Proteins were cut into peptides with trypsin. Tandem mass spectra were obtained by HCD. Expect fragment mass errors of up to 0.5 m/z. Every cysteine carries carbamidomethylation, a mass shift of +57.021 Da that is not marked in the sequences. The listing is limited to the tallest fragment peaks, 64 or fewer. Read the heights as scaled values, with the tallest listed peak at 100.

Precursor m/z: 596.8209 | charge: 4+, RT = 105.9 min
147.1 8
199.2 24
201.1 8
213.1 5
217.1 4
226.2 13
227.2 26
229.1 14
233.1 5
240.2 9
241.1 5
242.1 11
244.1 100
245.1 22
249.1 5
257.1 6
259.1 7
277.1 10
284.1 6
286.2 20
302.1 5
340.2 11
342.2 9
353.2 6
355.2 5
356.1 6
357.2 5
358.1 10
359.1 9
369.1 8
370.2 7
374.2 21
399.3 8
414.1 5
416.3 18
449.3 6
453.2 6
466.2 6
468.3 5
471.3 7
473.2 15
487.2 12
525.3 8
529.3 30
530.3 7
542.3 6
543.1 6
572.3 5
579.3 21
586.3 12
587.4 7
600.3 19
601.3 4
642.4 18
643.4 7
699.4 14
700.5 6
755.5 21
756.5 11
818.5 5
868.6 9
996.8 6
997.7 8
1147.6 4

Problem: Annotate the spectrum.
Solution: y(1)+ 147.1, y(2)+ 244.1, y(4)+ 416.3, y(5)+ 529.3, y(6)+ 642.4, y(7)+ 755.5, y(8)+ 868.6, y(9)+ 996.8, b(2)+ 227.2, b(3)+ 342.2, b(4)+ 471.3, b(5)+ 600.3, b(6)+ 699.4, b(10)+ 1147.6, y(2)-H2O+ 226.2, y(4)-NH3+ 399.3, a(2)+ 199.2, a(5)+ 572.3, a(7)+ 818.5, y(5)+ isotope 530.3, b(5)+ isotope 601.3, y(6)+ isotope 643.4, b(6)+ isotope 700.5, y(7)+ isotope 756.5

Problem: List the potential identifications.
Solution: ILDEEVFEGDIQQLLIIGDPK
Probability correct: 0.99

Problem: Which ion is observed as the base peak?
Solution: m/z: 244.1 | Ion: y(2)+ | Description: the last 2 residues (PK), charge 1+